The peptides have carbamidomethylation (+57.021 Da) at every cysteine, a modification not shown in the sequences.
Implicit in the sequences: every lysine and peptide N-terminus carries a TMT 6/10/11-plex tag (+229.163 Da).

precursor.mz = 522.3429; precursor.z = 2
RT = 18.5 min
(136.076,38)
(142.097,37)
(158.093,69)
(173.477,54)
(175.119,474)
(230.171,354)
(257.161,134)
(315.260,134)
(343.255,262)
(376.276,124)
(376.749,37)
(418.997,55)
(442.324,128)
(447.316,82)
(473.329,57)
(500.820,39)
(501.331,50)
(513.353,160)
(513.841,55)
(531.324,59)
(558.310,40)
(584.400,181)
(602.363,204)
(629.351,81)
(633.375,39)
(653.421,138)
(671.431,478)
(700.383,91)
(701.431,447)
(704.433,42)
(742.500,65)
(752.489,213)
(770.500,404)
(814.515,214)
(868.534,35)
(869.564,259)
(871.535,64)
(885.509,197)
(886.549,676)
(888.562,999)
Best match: LVAASVVR
Confidence: confident
Mods: only the fixed ones
Molecular formula: C44[13C]4H87N12[15N]O12
Monoisotopic mass: 1042.6702 Da
Error: +1.0 ppm
Share of listed intensity explained: 57%
Backbone bonds with an ion: 7 of 7
Precursor neutral mass: 1042.671 Da
Order not shown by the fragments: none
Fragment matches: b5 (671.431), y1 (175.119), y7 (701.431), b6 (770.500), cleaved tag (230.171), b1 (343.255), b7 (869.564), b6-H2O (752.489), y6 (602.363), b4 (584.400), b3 (513.353), b5-H2O (653.421), y2-NH3 (257.161), a1 (315.260), b2 (442.324), y1-NH3 (158.093), a6 (742.500), y5 (531.324)

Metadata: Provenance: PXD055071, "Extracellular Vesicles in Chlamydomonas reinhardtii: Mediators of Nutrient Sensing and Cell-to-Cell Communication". Organism of origin: Chlamydomonas reinhardtii. The sample: material: extracellular vesicles from culture medium. Digestion of the proteins employed trypsin. Acquired on Orbitrap Fusion with HCD.